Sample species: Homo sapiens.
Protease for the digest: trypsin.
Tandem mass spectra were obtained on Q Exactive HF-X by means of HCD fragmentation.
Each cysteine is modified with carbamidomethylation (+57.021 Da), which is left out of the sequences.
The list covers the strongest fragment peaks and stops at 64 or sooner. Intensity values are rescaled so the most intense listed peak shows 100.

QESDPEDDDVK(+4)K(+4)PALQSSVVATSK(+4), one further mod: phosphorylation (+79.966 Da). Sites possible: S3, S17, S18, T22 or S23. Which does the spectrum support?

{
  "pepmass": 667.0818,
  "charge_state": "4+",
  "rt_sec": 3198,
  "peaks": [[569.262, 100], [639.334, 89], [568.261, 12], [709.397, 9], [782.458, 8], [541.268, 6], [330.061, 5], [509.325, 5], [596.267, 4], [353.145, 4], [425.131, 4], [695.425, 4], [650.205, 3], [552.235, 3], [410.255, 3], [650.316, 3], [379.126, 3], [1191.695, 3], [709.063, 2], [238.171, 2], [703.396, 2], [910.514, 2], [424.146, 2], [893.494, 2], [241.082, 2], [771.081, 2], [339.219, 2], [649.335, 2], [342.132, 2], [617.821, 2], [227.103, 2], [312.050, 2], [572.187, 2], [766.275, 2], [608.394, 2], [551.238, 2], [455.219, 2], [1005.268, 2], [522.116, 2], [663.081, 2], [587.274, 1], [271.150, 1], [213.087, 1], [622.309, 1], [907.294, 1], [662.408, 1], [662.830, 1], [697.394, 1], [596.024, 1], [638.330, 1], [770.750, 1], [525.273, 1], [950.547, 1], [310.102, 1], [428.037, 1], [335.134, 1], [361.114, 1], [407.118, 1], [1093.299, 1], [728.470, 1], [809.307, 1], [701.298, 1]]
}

Evidence: y20³⁺ at 709.397, y8 at 782.458 and y12 at 1191.695. Fits S3. Does not fit S17. The modification must be on S3, not on S18, to fit y7 at 695.425, y20³⁺ at 709.397 and y8 at 782.458. Agreement with y5 at 509.325, y20³⁺ at 709.397 and y8 at 782.458 is found for S3 but not for T22. Site assignment: S3 (QES(ph)DPEDDDVK(+4)K(+4)PALQSSVVATSK(+4)).

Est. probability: 99%
Ions assigned: y2 238.17; b2-NH3 241.08; y3 339.22; y4 410.26; y5 509.33; y6 608.39; y13²⁺ 662.41; prec-NH3⁴⁺ 662.83; prec-NH3⁴⁺ isotope 663.08; y7 695.43; y20³⁺ 709.40; y14²⁺ 728.47; y8 782.46; y9-NH3 893.49; y9 910.51; y18²⁺ 950.55; b9-H2O 1093.30; y12 1191.70